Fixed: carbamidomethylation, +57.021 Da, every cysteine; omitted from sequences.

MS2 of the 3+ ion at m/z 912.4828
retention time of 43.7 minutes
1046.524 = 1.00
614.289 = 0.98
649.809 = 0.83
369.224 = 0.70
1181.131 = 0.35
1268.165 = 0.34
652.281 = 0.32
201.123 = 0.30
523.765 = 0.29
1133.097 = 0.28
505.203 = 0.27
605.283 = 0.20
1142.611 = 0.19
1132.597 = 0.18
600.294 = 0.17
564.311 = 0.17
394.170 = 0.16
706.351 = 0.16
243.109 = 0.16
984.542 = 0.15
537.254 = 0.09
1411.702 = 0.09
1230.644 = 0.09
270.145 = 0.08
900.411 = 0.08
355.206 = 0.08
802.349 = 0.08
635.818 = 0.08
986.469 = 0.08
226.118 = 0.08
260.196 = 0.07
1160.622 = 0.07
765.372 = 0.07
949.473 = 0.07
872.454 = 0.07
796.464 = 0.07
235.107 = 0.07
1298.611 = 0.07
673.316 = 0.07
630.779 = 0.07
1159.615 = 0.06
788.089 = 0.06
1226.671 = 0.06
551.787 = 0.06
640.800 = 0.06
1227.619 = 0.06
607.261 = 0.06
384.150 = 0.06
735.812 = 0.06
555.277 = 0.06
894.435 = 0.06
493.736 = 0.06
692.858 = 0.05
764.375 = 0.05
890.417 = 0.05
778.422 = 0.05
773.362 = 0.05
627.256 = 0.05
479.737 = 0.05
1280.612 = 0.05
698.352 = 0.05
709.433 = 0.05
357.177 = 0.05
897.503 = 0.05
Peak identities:
- 369.224: y3
- 709.433: y6
- 796.464: y7
- 897.503: y8
- 984.542: y9
- 1142.611: y11
- 1132.597: y23++
- 1181.131: y24++
- 1268.165: y26++
- 201.123: b2
- 270.145: b3-H2O
- 357.177: b4-H2O
- 1133.097: y23++ M+1
Proposed peptides:
1. TVSSPPTSPRPGSAATVSASTSNIIPPR: 0.90
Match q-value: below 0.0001 | Residues whose order the peaks leave open: T1-V2, P6-V17, S18-A19, N23-I25, P26-R28

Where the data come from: Sample origin: Homo sapiens. Conditions of this sample: strain: SW1710; material: cultured cells; genotype: HDAC5 overexpression (lentiviral); health: urothelial carcinoma; medium: DMEM GlutaMAX with 10% fetal calf serum. The peptides come from proteins digested with trypsin. Measured on Q Exactive (HCD).